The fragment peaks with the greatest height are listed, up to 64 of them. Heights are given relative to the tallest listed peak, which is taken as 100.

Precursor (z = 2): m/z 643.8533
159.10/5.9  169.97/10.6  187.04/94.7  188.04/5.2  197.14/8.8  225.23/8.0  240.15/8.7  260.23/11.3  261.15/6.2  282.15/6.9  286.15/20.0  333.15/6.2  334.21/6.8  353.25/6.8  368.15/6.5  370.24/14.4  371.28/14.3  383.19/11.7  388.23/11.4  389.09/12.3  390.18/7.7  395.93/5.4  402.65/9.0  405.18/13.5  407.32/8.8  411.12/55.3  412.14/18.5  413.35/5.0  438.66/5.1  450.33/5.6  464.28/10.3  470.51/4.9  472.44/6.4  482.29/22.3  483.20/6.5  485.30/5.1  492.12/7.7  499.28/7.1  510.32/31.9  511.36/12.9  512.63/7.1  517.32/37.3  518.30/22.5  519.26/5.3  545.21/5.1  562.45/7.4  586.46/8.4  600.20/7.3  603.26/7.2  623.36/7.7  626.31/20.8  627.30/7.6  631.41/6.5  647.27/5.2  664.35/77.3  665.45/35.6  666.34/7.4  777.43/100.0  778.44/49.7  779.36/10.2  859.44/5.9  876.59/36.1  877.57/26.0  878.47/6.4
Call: (pyro)-QLGEVLFEQLK [99%]
Mods: cyclisation to pyroglutamate on the N-terminus; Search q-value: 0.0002; Stretches of unproven order: Q1-L2, L10-K11
Annotated peaks: 197.14 -> a_2; 225.23 -> b_2; 260.23 -> y_2; 282.15 -> b_3; 370.24 -> y_3-H2O; 383.19 -> a_4; 388.23 -> y_3; 411.12 -> b_4; 412.14 -> b_4 iso1; 482.29 -> a_5; 499.28 -> y_4-H2O; 510.32 -> b_5; 511.36 -> b_5 iso1; 517.32 -> y_4; 623.36 -> b_6; 647.27 -> y_5-NH3; 664.35 -> y_5; 665.45 -> y_5 iso1; 777.43 -> y_6; 778.44 -> y_6 iso1; 859.44 -> y_7-NH3; 876.59 -> y_7; 877.57 -> y_7 iso1

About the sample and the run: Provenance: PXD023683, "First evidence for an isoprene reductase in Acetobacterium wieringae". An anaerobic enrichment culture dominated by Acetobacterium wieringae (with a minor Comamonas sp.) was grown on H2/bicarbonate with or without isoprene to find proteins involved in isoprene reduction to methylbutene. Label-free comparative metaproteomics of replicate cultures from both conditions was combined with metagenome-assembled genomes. The proteins had been digested by trypsin. The measurements used Orbitrap Fusion Lumos as the mass spectrometer and HCD for fragmentation. The fragment scans are low resolution (about ±0.5 m/z).